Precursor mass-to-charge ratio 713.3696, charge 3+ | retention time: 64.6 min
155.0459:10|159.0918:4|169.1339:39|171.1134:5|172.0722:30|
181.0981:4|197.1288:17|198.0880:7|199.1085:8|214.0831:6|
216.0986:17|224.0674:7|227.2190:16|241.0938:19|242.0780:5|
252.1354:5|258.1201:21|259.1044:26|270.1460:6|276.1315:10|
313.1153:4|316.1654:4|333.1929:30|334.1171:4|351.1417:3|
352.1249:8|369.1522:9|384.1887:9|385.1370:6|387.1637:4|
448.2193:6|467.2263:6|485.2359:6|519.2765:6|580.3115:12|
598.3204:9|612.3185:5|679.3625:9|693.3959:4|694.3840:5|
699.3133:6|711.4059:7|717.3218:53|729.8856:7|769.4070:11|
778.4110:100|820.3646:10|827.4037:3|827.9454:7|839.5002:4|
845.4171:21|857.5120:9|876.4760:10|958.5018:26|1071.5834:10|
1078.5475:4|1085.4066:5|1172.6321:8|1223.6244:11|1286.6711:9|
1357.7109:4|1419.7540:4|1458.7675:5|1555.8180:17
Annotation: 155.05: b2-NH3 | 159.09: imm(W) | 169.13: internal-PV-CO | 171.11: internal-PT-CO | 172.07: b2 | 181.10: internal-PT-H2O | 197.13: internal-PV | 199.11: internal-PT | 216.10: y3-NH3^2 | 241.09: b3-H2O | 242.08: b3-NH3 | 252.14: internal-PTA-H2O | 259.10: b3 | 270.15: internal-PTA | 316.17: y2-NH3 | 333.19: y2 | 369.15: b4-H2O | 384.19: internal-PTAN | 385.14: internal-PGDD | 387.16: b4 | 448.22: y3 | 485.24: internal-PTANT | 580.31: internal-PVPTAN | 598.32: internal-PTANTI | 679.36: y12^2 | 699.31: y6-H2O | 717.32: y6 | 729.89: y13^2 | 769.41: y14-H2O^2 | 778.41: y14^2 | 827.40: y7-H2O | 827.95: y15^2 | 845.42: y7 | 876.48: y16^2 | 958.50: y8 | 1071.58: y9 | 1172.63: y10 | 1286.67: y11 | 1357.71: y12 | 1458.77: y13 | 1555.82: y14
Proposed peptides: {"GNSQPVPTANTIIKPGDDWK": "99%"}
Modifications: none
Monoisotopic mass: 2137.0804 Da
Mass error: +3.1 ppm
Bonds covered: 15 of 19
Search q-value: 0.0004
Source protein: Probable ATP-dependent RNA helicase DDX6 (ddx6, A0AC58HUN9)
Location: 55-74
Species: Danio rerio
Observed mass: 2137.087 Da
Order not fixed by the main ion series: G1-N2, P15-D17, W19-K20

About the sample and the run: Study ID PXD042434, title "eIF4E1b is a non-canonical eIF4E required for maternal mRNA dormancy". Origin (species): Danio rerio. Proteolysis was carried out with trypsin. Peptide fragmentation: HCD.